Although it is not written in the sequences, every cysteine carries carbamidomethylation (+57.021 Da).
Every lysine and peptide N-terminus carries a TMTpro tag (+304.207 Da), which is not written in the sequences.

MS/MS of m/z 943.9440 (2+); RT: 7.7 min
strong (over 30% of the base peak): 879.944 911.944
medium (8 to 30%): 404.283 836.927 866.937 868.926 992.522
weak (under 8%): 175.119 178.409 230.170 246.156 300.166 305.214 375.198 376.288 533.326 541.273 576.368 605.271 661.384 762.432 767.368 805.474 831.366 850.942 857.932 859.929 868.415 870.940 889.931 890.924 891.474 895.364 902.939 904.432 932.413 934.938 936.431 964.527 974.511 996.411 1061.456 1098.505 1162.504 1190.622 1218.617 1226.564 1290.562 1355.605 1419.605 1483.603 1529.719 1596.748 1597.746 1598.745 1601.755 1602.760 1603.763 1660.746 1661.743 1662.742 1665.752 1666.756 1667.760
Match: VEQTETPEM(ox)M(ox)EAR, 0.99
Molecular formula: C70[13C]7H128N18[15N]2O30S2; Calculated mass: 1885.8722 Da; Matched intensity: 45%; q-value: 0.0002; Species: Homo sapiens; Residues whose order the peaks leave open: P7-E8
Marked peaks:
| m/z | ion |
|---|---|
| 175.119 | y1 |
| 246.156 | y2 |
| 305.214 | tag ion |
| 375.198 | y3 |
| 376.288 | a1 |
| 404.283 | b1 |
| 533.326 | b2 |
| 605.271 | y5-CH4SO |
| 661.384 | b3 |
| 762.432 | b4 |
| 831.366 | y7-CH4SO |
| 891.474 | b5 |
| 895.364 | y7 |
| 911.944 | parent-CH4SO++ |
| 932.413 | y8-CH4SO |
| 934.938 | parent-H2O++ |
| 964.527 | a6 |
| 974.511 | b6-H2O |
| 992.522 | b6 |
| 996.411 | y8 |
| 1061.456 | y9-CH4SO |
| 1162.504 | y10-CH4SO |
| 1190.622 | a8 |
| 1218.617 | b8 |
| 1290.562 | y11-CH4SO |
| 1419.605 | y12-CH4SO |
| 1483.603 | y12 |

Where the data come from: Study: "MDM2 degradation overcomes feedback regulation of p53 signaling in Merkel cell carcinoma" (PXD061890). Sample from Homo sapiens. The proteins were cleaved with trypsin. Precursors were fragmented using HCD; instrument: Orbitrap Fusion Lumos.